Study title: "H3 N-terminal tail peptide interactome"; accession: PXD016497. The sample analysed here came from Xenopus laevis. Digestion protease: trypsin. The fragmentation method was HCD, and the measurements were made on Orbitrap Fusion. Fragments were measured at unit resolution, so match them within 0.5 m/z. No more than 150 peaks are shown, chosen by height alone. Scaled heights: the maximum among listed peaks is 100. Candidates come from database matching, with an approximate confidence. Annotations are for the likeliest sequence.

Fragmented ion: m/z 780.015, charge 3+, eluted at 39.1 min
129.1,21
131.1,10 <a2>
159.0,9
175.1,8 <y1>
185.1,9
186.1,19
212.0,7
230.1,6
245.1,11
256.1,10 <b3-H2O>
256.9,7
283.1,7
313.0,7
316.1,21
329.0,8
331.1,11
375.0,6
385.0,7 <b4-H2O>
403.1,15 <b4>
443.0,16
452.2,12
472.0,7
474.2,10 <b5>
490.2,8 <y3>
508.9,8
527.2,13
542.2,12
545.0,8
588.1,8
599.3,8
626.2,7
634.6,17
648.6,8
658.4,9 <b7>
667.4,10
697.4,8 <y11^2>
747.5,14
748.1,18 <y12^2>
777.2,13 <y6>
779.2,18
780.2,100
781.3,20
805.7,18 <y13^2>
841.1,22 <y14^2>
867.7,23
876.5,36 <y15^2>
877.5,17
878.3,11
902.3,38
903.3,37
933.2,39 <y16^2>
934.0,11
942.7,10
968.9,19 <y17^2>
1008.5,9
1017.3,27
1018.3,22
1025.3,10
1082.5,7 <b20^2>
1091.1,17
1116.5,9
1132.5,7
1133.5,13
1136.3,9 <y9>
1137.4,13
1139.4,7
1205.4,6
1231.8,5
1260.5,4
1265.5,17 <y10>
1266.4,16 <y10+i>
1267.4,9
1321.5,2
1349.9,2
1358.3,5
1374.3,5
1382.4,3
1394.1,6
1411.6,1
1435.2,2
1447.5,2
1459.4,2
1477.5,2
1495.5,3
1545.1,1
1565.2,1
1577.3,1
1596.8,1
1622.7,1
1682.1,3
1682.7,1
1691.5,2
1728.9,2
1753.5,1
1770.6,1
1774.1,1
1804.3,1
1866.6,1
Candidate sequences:
1. ASDEALAADTKEEETGTEWER (confidence 99%)
Theoretical neutral mass: 2337.0244 Da | Explained intensity: 27% | Cleavages seen: 12 of 20 | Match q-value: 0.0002 | Source protein: Clathrin light chain (cltb.S, A0A8J1MQ88) | Position in protein: 168-188 | Protein's organism: Xenopus laevis | Residues the ladder does not order: A1-E4, E13-T15, G16-E18, W19-E20